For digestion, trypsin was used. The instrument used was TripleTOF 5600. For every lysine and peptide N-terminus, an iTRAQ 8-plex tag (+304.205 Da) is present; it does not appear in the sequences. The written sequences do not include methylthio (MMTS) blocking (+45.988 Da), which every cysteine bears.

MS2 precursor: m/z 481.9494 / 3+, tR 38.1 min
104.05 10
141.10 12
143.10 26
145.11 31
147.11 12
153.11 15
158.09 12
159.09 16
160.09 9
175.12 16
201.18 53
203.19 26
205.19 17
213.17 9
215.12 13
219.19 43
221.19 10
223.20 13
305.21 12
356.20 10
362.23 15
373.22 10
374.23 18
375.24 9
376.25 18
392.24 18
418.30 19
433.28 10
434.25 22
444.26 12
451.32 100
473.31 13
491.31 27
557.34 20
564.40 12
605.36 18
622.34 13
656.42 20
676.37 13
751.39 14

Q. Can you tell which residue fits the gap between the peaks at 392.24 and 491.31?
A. The residue matching the gap of 99.07 is valine (V), residue mass 99.07.

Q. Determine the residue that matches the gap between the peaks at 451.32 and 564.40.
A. The spacing of 113.08 matches leucine or isoleucine (L/I), whose residue mass is 113.08.

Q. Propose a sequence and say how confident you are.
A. SVMEELK
ID confidence: 98%

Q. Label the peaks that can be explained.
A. 104.05 [immonium M] | 392.24 [b1] | 451.32 [y1] | 473.31 [b2-H2O] | 491.31 [b2] | 564.40 [y2] | 622.34 [b3] | 751.39 [b4]

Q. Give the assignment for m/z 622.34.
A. Peak m/z 622.34 -> b3: the first 3 residues (SVM), charge 1+.

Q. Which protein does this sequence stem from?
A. Protein mago nashi homolog 2 (MAGOHB, Q96A72), residues 57 to 63; it is shared, with other genes numbering 1.